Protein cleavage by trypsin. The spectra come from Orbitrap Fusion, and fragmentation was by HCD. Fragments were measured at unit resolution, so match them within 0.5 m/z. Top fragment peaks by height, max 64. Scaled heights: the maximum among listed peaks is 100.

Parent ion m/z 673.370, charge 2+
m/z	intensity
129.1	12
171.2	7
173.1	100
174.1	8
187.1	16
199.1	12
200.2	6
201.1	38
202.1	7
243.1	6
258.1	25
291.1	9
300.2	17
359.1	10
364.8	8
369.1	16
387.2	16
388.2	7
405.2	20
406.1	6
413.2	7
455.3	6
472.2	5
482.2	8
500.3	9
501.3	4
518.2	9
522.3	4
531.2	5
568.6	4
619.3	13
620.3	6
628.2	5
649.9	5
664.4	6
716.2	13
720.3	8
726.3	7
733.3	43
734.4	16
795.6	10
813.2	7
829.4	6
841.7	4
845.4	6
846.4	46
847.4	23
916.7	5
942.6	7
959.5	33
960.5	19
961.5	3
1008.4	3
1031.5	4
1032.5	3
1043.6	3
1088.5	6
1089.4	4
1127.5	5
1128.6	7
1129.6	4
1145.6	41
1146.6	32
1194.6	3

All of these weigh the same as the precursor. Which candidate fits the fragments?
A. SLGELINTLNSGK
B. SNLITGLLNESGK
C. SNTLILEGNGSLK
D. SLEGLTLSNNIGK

SLGELINTLNSGK, candidate A.

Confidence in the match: near certain
Ion assignments: y(3) at 291.1, y(4) at 405.2, y(5) at 518.2, y(6) at 619.3, y(7) at 733.3, y(8) at 846.4, y(9) at 959.5, y(10) at 1088.5, y(11) at 1145.6, b(2) at 201.1, b(3) at 258.1, b(4) at 387.2, b(5) at 500.3, y(1)-H2O at 129.1, y(2)-NH3 at 187.1, y(7)-NH3 at 716.2, y(8)-NH3 at 829.4, y(11)-H2O at 1127.5, y(11)-NH3 at 1128.6, b(4)-H2O at 369.1, b(5)-H2O at 482.2, a(2) at 173.1, a(4) at 359.1, a(5) at 472.2, precursor-H2O^2+ at 664.4, y(4) isotope at 406.1, y(6) isotope at 620.3, y(7) isotope at 734.4, y(8) isotope at 847.4, y(9) isotope at 960.5, y(10) isotope at 1089.4, y(11)-NH3 isotope at 1129.6, y(11) isotope at 1146.6